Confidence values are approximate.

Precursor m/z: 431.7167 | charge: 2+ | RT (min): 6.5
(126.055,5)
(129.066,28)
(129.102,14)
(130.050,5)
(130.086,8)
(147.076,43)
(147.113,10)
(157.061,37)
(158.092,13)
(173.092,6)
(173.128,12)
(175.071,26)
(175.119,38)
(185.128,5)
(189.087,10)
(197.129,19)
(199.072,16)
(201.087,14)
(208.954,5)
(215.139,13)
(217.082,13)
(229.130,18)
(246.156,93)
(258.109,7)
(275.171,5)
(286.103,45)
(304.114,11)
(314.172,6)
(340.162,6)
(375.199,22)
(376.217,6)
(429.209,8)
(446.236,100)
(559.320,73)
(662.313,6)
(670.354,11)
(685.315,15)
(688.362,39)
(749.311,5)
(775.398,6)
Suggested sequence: SSEIAEAR (0.99)
Modified residues: none | Chemical formula: C34H59N11O15 | Calculated mass: 861.4192 Da | Precursor error: -0.4 ppm | Bond coverage: 7 of 7 | Measured neutral mass: 861.419 Da | Order not shown by the fragments: none
Ions assigned: 147.076 a2, 157.061 b2-18, 158.092 y1-17, 173.092 internal AE-28, 175.071 b2, 175.119 y1, 185.128 internal IA, 189.087 internal SE-28, 199.072 internal SE-18, 201.087 internal AE, 217.082 internal SE, 229.130 y2-17, 246.156 y2, 286.103 b3-18, 304.114 b3, 314.172 internal EIA, 375.199 y3, 429.209 y4-17, 446.236 y4, 559.320 y5, 670.354 y6-18, 688.362 y6, 775.398 y7

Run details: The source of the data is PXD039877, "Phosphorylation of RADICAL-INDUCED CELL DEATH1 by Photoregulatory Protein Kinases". The specimen is from Arabidopsis thaliana. The sample: material: recombinant GST-RCD1 protein; treatment: in vitro kinase assay with GST-PPK2; extract: TiO2 phosphopeptide enrichment. The peptides result from digestion with trypsin. Spectra were recorded on Q Exactive HF using HCD fragmentation.